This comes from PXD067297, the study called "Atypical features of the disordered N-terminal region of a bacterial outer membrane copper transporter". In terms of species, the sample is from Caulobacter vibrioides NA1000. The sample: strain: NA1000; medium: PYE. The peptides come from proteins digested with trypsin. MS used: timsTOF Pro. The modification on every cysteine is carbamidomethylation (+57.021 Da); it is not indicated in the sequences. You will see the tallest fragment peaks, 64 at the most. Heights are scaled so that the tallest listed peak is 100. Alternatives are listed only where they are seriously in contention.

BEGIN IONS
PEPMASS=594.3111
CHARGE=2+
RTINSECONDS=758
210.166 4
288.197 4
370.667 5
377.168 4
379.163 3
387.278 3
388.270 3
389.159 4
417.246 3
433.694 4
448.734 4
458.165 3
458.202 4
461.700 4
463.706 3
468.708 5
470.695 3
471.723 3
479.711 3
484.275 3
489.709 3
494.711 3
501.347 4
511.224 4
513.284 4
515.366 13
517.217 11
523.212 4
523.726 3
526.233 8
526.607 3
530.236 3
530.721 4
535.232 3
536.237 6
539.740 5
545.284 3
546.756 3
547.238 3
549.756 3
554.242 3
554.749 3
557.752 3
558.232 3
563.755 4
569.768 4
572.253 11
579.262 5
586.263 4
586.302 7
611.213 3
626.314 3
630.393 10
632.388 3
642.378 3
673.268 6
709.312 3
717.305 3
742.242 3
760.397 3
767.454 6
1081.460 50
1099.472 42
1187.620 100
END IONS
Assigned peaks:
- 515.37: y4
- 630.39: y5
- 767.45: y6
- 484.28: y8(2+)
- 558.23: b5
- 673.27: b6
- 471.72: b8(2+)
- 530.24: a5
- 1187.62: precursor
Ranked matches:
- YGAEHDIRVK (0.90)
Molecular formula: C52H82N16O16
Precursor error: -1.5 ppm
Matched intensity: 33%
Backbone bonds with an ion: 5 of 9
From protein: Transcription termination/antitermination protein NusA (nusA, A0A0H3C3M7)
Residues: 46-55
Protein's organism: Caulobacter vibrioides